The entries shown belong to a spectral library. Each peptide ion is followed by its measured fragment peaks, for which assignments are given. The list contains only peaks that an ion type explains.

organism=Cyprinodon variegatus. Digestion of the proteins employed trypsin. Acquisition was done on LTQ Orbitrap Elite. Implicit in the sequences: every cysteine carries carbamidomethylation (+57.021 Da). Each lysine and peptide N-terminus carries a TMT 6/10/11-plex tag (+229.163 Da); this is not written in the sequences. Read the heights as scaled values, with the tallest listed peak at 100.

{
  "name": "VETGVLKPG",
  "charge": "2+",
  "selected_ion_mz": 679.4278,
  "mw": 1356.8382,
  "peak_list": [[173.092, 5, "y2"], [230.170, 100, "tag ion"], [258.145, 3, "int. TGV"], [301.244, 18, "a1"], [329.239, 16, "b1"], [387.187, 2, "int. ETGV"], [430.286, 5, "a2"], [458.281, 15, "b2"], [530.350, 9, "y3"], [531.329, 6, "a3"], [559.329, 7, "b3"], [616.350, 27, "b4"], [627.439, 3, "int. GVLK"], [643.436, 7, "y4"], [687.424, 18, "a5"], [715.419, 37, "b5"], [799.528, 2, "y6"], [800.507, 4, "a6"], [828.503, 24, "b6"], [900.570, 3, "y7"], [1157.766, 16, "a7"], [1185.761, 20, "b7"], [1357.845, 37, "p"]]
}
Match confidence: very high